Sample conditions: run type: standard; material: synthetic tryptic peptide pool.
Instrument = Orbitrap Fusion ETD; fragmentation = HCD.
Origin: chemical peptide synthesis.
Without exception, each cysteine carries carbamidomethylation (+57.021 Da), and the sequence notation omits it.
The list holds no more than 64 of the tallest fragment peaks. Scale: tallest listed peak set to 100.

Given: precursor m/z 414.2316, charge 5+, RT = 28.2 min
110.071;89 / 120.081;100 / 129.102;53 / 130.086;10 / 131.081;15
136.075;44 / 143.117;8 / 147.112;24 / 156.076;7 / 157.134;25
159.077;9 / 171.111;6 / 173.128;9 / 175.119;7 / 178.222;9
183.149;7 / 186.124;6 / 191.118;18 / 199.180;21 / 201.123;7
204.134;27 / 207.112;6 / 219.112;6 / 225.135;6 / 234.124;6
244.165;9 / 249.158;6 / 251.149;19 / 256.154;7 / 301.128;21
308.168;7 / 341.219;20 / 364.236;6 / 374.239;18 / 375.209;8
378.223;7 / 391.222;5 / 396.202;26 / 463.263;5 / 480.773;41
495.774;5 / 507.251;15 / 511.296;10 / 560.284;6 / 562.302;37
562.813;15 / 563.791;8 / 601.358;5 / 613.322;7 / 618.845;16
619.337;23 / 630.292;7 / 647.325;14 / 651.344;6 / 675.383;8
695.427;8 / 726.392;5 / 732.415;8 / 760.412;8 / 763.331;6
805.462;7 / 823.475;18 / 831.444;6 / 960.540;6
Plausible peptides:
  AFRGQSALIYHQAIHGIGK: confident
Elemental formula: C94H147N29O24
Calculated monoisotopic mass: 2066.1174 Da
Cleavages seen: 14 of 18
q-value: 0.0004
Neutral mass: 2066.122 Da
Order not fixed by the main ion series: A1-F2, G4-Q5, A13-I14, G16-I17
Peak annotations:
ion	m/z
imm. F	120.081
imm. H	110.071
y1-H2O+	129.102
imm. Y	136.075
y9++	480.773
y10++	562.302
y2+	204.134
y1+	147.112
a6+	619.337
internal YH	301.128
internal IH	251.149
a2+	191.118
y4+	374.239
y8+	823.475
y11++	618.845
internal SA-CO	131.081
y10++ M+1	562.813
b6+	647.325
y1-NH3+	130.086
y5+	511.296
internal SA	159.077
b3+	375.209
y7+	695.427
y12++	675.383
internal GI-CO	143.117
y5++	256.154
internal IHG	308.168
b6-NH3+	630.292
internal GI	171.111
b2+	219.112
y2-H2O+	186.124
b8+	831.444
y9+	960.540
b5+	560.284